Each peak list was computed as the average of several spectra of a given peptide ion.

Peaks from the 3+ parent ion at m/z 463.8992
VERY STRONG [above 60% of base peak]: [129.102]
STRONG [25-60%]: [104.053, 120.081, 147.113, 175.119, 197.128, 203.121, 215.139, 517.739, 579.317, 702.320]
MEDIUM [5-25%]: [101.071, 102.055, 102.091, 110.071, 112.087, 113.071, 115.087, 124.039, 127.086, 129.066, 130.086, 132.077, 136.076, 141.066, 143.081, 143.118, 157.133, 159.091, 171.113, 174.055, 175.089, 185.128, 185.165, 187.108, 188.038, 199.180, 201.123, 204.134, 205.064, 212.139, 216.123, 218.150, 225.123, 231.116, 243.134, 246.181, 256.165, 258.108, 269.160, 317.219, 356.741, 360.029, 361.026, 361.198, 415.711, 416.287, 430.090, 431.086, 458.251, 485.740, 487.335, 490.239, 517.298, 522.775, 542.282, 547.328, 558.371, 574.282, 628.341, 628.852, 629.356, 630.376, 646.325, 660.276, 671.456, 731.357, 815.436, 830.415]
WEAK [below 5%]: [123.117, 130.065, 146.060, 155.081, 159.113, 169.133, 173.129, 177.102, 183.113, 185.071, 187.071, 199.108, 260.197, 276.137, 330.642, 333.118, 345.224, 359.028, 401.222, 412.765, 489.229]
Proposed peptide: ELLGM[Oxidation]KPDEWR [99%]
PTMs: oxidation on M5; Cleavages seen: 8 of 10; Order not shown by the fragments: E1-L2, P7-D8
Assignments: y1 175.119; y2 361.198; y3 490.239; y5 702.320; y6 830.415; y6^2+ 415.711; y7^2+ 489.229; y8^2+ 517.739; y9^2+ 574.282; b2 243.134; y8-CH4SO^2+ 485.740; y9-CH4SO^2+ 542.282; b2-H2O 225.123; a1 102.055; a2 215.139; Imm-M 104.053; Imm-R-NH3 112.087; Imm-W 159.091

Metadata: The analysed material came from Escherichia coli. How were the ions fragmented? By HCD.